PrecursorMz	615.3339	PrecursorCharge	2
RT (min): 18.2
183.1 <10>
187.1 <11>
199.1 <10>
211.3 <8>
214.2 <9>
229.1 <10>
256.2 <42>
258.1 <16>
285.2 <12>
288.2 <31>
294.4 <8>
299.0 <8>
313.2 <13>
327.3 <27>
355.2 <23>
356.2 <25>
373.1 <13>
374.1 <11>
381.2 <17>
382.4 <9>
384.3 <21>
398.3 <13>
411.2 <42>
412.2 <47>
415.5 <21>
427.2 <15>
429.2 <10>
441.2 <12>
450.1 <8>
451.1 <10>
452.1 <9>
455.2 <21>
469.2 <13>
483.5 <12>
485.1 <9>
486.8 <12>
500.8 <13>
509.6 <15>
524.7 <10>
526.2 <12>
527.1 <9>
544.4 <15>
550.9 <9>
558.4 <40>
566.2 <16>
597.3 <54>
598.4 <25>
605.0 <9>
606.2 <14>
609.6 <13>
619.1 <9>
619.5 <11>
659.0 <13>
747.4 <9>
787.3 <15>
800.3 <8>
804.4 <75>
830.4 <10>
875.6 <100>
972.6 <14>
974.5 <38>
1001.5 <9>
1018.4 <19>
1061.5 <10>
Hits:
1) GVVVAGQSQTGAR	90%
Modified residues: none | Chemical formula: C50H88N18O18 | Monoisotopic mass: 1228.6524 Da | Precursor error: +0.7 ppm | From protein: Ataxin-1-like (Atxn1l, P0C7T6) | Protein positions: 48-60 | Species: Mus musculus | Neutral mass: 1228.653 Da | Order not fixed by the main ion series: G1-V3, Q7-R13
Annotated peaks: 747.4: y7; 804.4: y8 +G; 875.6: y9 +A; 974.5: y10 +V; 256.2: b3 +GVV; 355.2: b4 +V; 483.5: b6 +AG; 229.1: y2-NH3; 285.2: y3-H2O; 327.3: a4; 398.3: a5

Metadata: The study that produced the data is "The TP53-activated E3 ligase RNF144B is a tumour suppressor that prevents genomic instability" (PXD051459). Sample species: Mus musculus. Sample details: material: oncogene-expressing (E1A, HRas G12V) mouse embryonic fibroblasts; genotype: control shRNA (Renilla); medium: DMEM with 10% FBS. The protease here was trypsin. For these measurements the instrument was Orbitrap Eclipse and fragmentation was done by HCD. Fragment tolerance: 0.5 m/z.